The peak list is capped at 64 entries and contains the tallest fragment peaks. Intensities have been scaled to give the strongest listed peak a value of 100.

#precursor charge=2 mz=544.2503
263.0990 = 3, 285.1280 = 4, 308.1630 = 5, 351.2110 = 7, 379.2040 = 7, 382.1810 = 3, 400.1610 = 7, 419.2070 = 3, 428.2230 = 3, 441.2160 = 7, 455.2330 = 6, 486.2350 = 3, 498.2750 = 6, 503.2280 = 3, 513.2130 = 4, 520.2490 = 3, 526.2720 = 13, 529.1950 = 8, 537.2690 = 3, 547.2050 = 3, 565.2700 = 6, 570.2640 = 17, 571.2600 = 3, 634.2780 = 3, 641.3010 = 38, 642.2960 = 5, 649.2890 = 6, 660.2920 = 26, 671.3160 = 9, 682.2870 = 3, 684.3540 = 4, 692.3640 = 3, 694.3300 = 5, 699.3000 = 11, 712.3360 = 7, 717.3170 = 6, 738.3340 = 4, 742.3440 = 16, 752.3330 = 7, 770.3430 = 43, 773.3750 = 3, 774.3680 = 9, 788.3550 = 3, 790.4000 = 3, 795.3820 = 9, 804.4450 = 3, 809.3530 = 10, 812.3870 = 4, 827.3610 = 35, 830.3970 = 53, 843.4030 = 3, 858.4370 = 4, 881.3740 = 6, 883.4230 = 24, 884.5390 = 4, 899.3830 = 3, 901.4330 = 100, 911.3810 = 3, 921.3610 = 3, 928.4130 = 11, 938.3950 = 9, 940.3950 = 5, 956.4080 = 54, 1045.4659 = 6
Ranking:
1) GEAGLHFDEL - 0.99
Elemental formula: C48H70N12O17; Bond coverage: 8 of 9; Protein: Intraflagellar transport protein 20 homolog (IFT20, Q8IY31); Position in protein: 7-16; Order not fixed by the main ion series: G1-E2
Matched peaks:
263.0990	FD internal
285.1280	HF internal
379.2040	AGLH internal
400.1610	HFD internal
455.2330	GLHF internal
529.1950	HFDE internal
537.2690	a6
565.2700	b6
660.2920	y5
694.3300	b7-H2O
712.3360	b7
773.3750	y6
809.3530	b8-H2O
812.3870	y7-H2O
827.3610	b8
830.3970	y7
883.4230	y8-H2O
901.4330	y8
928.4130	a9
938.3950	b9-H2O
956.4080	b9

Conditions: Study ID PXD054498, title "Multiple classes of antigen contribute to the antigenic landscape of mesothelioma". Taxonomy: Homo sapiens. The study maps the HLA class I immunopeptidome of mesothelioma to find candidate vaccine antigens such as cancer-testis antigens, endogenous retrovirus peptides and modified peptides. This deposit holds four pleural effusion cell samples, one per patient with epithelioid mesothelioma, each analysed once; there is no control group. Recorded for this sample: material: pleural effusion cells; clinical group: epithelioid malignant pleural mesothelioma; extract: HLA class I peptides (W6/32 immunoprecipitation). Protease: none. Tandem mass spectra were obtained on Bruker Daltonics timsTOF series.